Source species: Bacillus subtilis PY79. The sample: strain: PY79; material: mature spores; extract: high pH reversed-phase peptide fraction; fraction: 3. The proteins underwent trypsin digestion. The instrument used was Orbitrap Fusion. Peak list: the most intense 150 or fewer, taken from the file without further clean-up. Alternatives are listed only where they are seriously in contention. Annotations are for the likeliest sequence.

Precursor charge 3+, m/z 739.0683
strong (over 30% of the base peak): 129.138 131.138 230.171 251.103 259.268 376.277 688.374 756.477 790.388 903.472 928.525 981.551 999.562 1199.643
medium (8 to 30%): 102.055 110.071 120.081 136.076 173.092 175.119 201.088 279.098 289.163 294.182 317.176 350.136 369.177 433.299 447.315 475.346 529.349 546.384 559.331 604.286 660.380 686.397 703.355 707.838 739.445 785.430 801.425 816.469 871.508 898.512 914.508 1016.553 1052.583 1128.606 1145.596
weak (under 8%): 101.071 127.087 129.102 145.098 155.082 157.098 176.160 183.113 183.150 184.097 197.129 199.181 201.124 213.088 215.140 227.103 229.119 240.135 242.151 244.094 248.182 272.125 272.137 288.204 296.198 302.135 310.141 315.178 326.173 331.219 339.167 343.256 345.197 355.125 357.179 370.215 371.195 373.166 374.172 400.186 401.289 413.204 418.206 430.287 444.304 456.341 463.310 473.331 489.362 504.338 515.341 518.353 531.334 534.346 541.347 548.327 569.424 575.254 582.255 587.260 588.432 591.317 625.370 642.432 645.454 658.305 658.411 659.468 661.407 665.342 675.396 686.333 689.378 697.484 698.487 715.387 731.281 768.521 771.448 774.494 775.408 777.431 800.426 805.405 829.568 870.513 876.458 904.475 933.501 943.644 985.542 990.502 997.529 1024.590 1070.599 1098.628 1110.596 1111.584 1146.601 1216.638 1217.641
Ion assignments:
175.119: y1
289.163: y2
418.206: y3
604.286: y4
703.355: y5
790.388: y6
903.472: y7
1016.553: y8
1145.596: y9
1216.638: y10
331.219: b1
444.304: b2
559.331: b3
688.374: b4
785.430: b5
898.512: b6
999.562: b7
1070.599: b8
1199.643: b9
272.137: y2-NH3
587.260: y4-NH3
686.333: y5-NH3
981.551: b7-H2O
1052.583: b8-H2O
531.334: a3
660.380: a4
870.513: a6
302.135: internal TAE
102.055: Imm-E
230.171: intact tag
129.138: reporter
131.138: reporter
689.378: b4 isotope
904.475: y7 isotope
1146.601: y9 isotope
1217.641: y10 isotope
Peptide matches:
1. (tmt)-TIDEPLTAEIISVWENR	99%
PTMs: a TMT 6/10/11-plex tag on the N-terminus
Bonds covered: 16 of 16
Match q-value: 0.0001
Protein: Uncharacterized protein YdbC (ydbC, P96598)
Organism: Bacillus subtilis